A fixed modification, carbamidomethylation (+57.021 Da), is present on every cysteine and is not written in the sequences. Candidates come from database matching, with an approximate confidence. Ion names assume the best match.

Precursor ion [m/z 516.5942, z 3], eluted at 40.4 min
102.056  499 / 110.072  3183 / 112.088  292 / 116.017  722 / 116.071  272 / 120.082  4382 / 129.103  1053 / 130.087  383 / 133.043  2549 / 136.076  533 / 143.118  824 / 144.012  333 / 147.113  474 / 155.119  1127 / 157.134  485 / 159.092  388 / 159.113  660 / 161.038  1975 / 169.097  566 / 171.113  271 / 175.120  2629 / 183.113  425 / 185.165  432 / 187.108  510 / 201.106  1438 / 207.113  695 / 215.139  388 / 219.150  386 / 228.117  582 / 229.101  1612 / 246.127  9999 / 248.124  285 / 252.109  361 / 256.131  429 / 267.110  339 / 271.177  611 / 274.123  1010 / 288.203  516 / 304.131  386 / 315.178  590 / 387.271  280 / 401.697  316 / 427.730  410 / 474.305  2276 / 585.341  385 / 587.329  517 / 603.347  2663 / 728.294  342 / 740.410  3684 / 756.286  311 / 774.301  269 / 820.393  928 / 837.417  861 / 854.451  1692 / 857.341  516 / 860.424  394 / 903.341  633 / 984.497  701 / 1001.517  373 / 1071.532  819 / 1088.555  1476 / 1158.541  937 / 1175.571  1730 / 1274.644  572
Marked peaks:
ion	m/z
imm E	102.06
imm H	110.07
imm R-NH3	112.09
imm F	120.08
a1	133.04
int. VS-CO	159.11
int. VS-H2O	169.10
y1	175.12
int. VS	187.11
a2	246.13
int. NH	252.11
int. HE	267.11
y2-NH3	271.18
b2	274.12
y2	288.20
y3	387.27
y7^2+	427.73
y4	474.31
y5-H2O	585.34
y5	603.35
y6	740.41
y7-NH3	837.42
y7	854.45
y8-NH3	984.50
y8	1001.52
y9-NH3	1071.53
y9	1088.56
y10-NH3	1158.54
y10	1175.57
y11	1274.64
Plausible peptides: {"CIVSSFNHESVLR": "99%"}
Calculated mass: 1546.7562 Da
Share of listed intensity explained: 69%
Residues whose order the peaks leave open: C1-I2

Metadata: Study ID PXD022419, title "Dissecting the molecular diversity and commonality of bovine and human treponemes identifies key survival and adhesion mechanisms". Experimental condition: material: cell pellet. Proteolytic enzyme: trypsin. Source instrument: Q Exactive.